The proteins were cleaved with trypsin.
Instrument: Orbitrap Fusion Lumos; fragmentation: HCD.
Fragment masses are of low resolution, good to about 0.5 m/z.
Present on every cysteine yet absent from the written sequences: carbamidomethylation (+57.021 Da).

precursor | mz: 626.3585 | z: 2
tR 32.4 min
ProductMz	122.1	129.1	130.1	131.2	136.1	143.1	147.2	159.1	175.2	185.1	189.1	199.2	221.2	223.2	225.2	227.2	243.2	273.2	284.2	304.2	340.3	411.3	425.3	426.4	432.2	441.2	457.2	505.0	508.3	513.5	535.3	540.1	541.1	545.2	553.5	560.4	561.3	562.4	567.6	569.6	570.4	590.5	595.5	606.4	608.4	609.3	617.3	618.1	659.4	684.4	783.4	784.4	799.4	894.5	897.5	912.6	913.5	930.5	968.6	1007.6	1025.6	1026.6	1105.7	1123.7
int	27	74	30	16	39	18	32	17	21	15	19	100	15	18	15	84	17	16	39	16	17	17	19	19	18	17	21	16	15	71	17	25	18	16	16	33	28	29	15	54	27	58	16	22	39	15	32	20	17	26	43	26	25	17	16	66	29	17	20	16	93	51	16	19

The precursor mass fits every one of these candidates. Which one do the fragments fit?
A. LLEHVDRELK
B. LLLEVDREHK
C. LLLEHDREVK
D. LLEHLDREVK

B, that is, LLLEVDREHK. b and y ion matches: 9 for A, 14 for B, 12 for C and 8 for D.

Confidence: confident
Annotated peaks: [(199.2, "a2"), (1025.6, "y8"), (227.2, "b2"), (129.1, "y1-H2O"), (513.5, "y8²⁺"), (912.6, "y7"), (1026.6, "y8+i"), (783.4, "y6"), (284.2, "y2"), (617.3, "precursor-H2O²⁺"), (147.2, "y1"), (913.5, "y7+i"), (684.4, "y5"), (784.4, "y6+i"), (968.6, "b8"), (894.5, "y7-H2O"), (340.3, "b3"), (1105.7, "b9"), (553.5, "b9²⁺")]